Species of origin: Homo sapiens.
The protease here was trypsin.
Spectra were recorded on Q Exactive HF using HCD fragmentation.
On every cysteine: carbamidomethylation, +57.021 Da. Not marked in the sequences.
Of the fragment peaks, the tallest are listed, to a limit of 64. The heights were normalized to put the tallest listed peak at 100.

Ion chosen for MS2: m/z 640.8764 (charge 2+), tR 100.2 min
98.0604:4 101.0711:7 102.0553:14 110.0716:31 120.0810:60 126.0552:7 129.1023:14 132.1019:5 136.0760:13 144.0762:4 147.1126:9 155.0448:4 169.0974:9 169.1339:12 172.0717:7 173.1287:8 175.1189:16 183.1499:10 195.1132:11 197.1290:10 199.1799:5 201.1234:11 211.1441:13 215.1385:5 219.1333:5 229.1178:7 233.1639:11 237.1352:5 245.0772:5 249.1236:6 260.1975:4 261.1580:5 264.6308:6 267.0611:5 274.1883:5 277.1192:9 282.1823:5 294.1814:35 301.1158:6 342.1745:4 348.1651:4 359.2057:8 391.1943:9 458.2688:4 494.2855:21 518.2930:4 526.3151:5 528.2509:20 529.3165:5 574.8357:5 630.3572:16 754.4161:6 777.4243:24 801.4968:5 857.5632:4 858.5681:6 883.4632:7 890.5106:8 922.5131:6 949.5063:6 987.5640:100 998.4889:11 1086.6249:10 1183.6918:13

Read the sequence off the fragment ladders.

Since the precursor at m/z 640.8764 has charge 2+, its neutral mass is 1279.738 Da.

The y ions, taken from the C-terminus, build up from water plus a proton (19.018):
y1 175.1189: +156.1011 = R
y3 359.2057: +184.0868 = possibly P + S
y4 458.2688: +99.0631 = V
y5 529.3165: +71.0477 = A
y6 630.3572: +101.0407 = T
y7 777.4243: +147.0671 = F
y8 890.5106: +113.0863 = L/I
y9 987.5640: +97.0534 = P
y10 1086.6249: +99.0609 = V
y11 1183.6918: +97.0669 = P
From the final y ion to the full peptide (MH+): 97.05 = P

From the N-terminus, the b series, with one proton (1.007) as its origin:
b2 195.1132: +194.1059 = a gap consistent with P + P
b3 294.1814: +99.0682 = V

These steps get as far as PPVPLFTAV[184.0868 Da]R, leaving the gaps open. L stands for leucine or isoleucine, which have the same mass.

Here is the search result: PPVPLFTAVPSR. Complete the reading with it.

PS weighs 184.085, for the gap of 184.0868.
The peptide's calculated mass is 1279.729 Da.

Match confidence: almost certain
Assigned peaks: 175.1189 [y1], 359.2057 [y3], 458.2688 [y4], 529.3165 [y5], 630.3572 [y6], 777.4243 [y7], 890.5106 [y8], 987.5640 [y9], 494.2855 [y9++], 1086.6249 [y10], 1183.6918 [y11], 195.1132 [b2], 294.1814 [b3], 342.1745 [y3-NH3], 169.1339 [int PV-CO], 183.1499 [int PL-CO], 197.1290 [int PV], 211.1441 [int PL], 233.1639 [int LF-CO], 249.1236 [int FT], 261.1580 [int LF], 120.0810 [F immonium]